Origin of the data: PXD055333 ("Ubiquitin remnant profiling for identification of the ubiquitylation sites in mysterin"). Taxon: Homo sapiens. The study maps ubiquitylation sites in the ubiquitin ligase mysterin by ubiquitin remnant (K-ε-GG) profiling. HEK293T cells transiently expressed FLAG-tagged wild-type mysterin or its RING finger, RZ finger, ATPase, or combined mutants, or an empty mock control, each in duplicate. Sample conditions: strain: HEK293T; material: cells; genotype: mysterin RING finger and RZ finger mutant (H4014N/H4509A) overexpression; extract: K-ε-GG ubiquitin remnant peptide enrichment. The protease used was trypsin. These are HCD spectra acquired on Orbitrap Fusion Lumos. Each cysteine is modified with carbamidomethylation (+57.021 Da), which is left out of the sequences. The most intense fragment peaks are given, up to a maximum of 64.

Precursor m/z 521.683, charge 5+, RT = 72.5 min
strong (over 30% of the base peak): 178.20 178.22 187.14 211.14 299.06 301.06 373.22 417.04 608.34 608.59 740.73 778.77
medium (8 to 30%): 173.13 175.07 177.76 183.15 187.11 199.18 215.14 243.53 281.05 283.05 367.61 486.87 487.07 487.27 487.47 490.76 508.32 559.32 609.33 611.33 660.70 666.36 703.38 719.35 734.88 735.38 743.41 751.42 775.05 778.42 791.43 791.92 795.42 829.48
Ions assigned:
y3+: 373.22
y3++: 187.11
y5+: 559.32
y6+: 719.35
y11++: 666.36
y12++: 734.88
y13++: 791.43
y15+++: 611.33
y18+++: 740.73
y19+++: 778.42
y20^5: 486.87
b2+: 175.07
b6-H2O+: 608.34
b6-NH3+: 609.33
y20^5 isotope: 487.07
y20^5 2nd isotope: 487.27
y20^5 3rd isotope: 487.47
y12++ isotope: 735.38
Likeliest peptide: SSPLIQFHLLHSKFHLCSVPTR - probable
Intensity explained: 36% | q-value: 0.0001 | Protein's organism: Homo sapiens | Precursor neutral mass: 2603.379 Da